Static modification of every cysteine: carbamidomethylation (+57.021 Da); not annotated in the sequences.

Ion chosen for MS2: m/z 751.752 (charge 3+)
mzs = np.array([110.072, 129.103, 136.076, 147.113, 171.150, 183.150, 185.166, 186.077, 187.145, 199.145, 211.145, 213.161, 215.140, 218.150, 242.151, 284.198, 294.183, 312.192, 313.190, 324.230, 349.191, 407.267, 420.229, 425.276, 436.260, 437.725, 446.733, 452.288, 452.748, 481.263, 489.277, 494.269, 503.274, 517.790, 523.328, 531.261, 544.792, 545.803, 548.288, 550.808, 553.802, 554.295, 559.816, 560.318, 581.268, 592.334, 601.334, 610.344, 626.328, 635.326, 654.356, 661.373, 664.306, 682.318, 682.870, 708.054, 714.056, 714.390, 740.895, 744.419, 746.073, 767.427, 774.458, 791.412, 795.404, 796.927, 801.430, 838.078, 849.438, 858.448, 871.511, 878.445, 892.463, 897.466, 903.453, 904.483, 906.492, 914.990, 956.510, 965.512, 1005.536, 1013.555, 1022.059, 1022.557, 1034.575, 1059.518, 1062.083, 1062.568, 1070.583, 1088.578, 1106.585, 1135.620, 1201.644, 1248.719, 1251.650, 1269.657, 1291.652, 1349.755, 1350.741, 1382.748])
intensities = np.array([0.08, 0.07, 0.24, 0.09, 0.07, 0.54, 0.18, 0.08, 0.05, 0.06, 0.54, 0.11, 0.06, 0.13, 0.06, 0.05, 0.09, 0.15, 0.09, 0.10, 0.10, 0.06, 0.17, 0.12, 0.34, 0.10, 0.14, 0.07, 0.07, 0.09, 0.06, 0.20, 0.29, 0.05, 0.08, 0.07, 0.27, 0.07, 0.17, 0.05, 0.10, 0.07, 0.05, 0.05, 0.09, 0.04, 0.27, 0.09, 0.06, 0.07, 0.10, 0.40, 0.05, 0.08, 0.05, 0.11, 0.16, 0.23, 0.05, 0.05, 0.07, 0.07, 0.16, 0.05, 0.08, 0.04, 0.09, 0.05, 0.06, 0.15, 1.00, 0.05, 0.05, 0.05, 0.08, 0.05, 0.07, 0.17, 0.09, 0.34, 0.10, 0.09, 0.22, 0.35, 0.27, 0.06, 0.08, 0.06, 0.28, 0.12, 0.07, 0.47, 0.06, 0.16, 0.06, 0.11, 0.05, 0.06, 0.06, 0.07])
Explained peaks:
- 147.113: y1
- 218.150: y2
- 349.191: y3
- 420.229: y4
- 548.288: y5
- 661.373: y6
- 774.458: y7
- 871.511: y8
- 436.260: y8(2+)
- 1034.575: y9
- 517.790: y9(2+)
- 1135.620: y10
- 1248.719: y11
- 1349.755: y12
- 801.430: y14(2+)
- 858.448: y16(2+)
- 914.990: y17(2+)
- 965.512: y18(2+)
- 1022.059: y19(2+)
- 1070.583: y20(2+)
- 714.056: y20(3+)
- 211.145: b2
- 324.230: b3
- 425.276: b4
- 767.427: b8
- 904.483: b9
- 452.748: b9(2+)
- 1005.536: b10
- 503.274: b10(2+)
- 559.816: b11(2+)
- 610.344: b12(2+)
- 1382.748: b13
- 129.103: y1-H2O
- 531.261: y5-NH3
- 849.438: y16-H2O(2+)
- 956.510: y18-H2O(2+)
- 407.267: b4-H2O
- 494.269: b10-H2O(2+)
- 550.808: b11-H2O(2+)
- 601.334: b12-H2O(2+)
- 682.870: b13-H2O(2+)
- 183.150: a2
- 746.073: prec-NH3(3+)
- 187.145: int(LT-CO)
- 215.140: int(LT)
- 242.151: int(LQ)
- 294.183: int(PLT-H2O)
- 312.192: int(PLT)
- 313.190: int(LQA)
- 452.288: int(PILQ)
- 523.328: int(PILQA)
- 110.072: immonium H
- 136.076: immonium Y
- 560.318: b11(2+) M+1
- 714.390: y20(3+) M+1
- 1022.557: y19(2+) M+1
Top candidate: IPLTLGGDHTITYPILQAMAK
Posterior probability: 99%
Next best: none
Calculated mass: 2252.2239 Da; Bond coverage: 19 of 20; Organism: Homo sapiens; Order not shown by the fragments: none

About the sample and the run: Species of origin: Homo sapiens. The spectra were recorded with HCD fragmentation.